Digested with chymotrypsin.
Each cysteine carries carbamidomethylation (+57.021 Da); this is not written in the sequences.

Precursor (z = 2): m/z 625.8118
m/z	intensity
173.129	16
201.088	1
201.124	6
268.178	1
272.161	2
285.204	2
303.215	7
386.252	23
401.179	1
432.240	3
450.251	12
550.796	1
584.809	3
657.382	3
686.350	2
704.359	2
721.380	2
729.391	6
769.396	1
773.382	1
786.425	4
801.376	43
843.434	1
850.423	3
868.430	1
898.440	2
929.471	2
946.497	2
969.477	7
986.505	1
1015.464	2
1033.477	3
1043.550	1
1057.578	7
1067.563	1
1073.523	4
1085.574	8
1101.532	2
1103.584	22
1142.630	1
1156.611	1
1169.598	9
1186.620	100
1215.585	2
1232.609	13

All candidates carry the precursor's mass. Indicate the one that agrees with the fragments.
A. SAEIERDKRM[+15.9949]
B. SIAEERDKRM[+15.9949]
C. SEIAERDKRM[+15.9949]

The answer is B. Series b and y, matched ions: 7 for A, 9 for B and 7 for C.

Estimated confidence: near certain
Marked peaks: 173.129 is a2, 201.124 is b2, 272.161 is b3, 386.252 is y3-CH4SO, 401.179 is internal ERD, 432.240 is y3-H2O, 450.251 is y3, 657.382 is y5-CH4SO, 686.350 is b6, 704.359 is y5-NH3, 721.380 is y5, 773.382 is a7, 786.425 is y6-CH4SO, 801.376 is b7, 850.423 is y6, 929.471 is b8, 986.505 is y8-CH4SO, 1033.477 is y8-NH3, 1057.578 is a9, 1067.563 is b9-H2O, 1085.574 is b9